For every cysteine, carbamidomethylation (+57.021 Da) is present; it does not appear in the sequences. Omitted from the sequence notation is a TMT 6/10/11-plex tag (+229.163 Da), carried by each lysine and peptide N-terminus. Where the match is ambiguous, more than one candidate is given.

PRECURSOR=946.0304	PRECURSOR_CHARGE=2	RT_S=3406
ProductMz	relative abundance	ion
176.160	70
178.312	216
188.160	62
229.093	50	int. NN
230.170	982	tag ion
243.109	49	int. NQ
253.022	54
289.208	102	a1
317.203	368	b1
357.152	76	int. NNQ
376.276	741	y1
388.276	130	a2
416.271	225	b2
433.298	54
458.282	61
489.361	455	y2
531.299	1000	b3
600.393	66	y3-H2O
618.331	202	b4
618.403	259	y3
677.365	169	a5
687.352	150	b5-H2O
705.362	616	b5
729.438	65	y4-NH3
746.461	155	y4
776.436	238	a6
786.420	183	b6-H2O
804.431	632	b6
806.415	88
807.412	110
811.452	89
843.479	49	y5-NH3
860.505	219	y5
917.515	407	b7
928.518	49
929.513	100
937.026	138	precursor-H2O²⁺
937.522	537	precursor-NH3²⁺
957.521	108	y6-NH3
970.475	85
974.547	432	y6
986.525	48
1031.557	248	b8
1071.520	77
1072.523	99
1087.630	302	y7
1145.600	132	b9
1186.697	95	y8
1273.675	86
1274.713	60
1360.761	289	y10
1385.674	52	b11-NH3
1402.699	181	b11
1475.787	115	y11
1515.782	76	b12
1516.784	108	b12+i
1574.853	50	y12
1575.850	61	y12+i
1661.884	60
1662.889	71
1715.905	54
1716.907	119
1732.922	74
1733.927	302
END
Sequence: SVDSSVINNQELK
Reliability: 99%
Mods: only the fixed ones | Calculated monoisotopic mass: 1890.0464 Da | Cleavages seen: 12 of 12 | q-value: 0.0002 | Observed mass: 1890.046 Da | Residues the ladder does not order: none

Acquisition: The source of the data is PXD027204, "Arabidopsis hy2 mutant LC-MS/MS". The sample was sourced from Arabidopsis thaliana. The sample: strain: Col-4; material: seedlings; genotype: wild type; medium: half-strength Murashige and Skoog, 1% sucrose, agar; fraction: 5. Proteolysis: trypsin. Tandem mass spectra were obtained on Orbitrap Fusion Lumos by means of HCD fragmentation.